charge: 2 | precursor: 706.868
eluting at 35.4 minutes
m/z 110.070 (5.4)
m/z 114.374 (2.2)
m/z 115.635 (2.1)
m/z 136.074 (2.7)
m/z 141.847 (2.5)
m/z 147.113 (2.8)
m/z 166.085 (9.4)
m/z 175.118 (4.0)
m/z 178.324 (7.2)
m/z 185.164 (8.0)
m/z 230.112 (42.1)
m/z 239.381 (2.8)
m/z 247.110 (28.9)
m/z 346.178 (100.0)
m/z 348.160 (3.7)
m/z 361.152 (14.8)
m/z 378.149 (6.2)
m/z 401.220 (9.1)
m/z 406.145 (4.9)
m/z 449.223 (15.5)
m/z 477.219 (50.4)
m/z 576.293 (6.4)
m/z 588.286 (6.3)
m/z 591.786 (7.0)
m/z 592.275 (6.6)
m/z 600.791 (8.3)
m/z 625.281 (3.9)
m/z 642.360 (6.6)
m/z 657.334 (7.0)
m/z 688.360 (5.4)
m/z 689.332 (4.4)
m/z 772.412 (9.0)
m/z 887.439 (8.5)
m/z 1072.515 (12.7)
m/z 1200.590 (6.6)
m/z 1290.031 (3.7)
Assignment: VLQNADAIGC[+125.0477]RK, probability 0.99
Elemental formula: C59H101N19O19S
Theoretical neutral mass: 1411.7242 Da
Explained intensity: 18%
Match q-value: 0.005
Measured neutral mass: 1411.721 Da
Order taken from the database: N4-A5, A7-I8, G9-R11
Interpreted peaks:
m/z 1072.515: y9
m/z 772.412: y6
m/z 887.439: y7
m/z 600.791: y10^2
m/z 185.164: a2
m/z 657.334: y11^2
m/z 591.786: y10-H2O^2
m/z 592.275: y10-NH3^2
m/z 588.286: y4
m/z 147.113: y1

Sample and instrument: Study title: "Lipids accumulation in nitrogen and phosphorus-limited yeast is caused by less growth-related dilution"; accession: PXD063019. Species in the dataset: Yarrowia lipolytica and Rhodotorula toruloides. Protein cleavage by trypsin. Peptides were fragmented with HCD.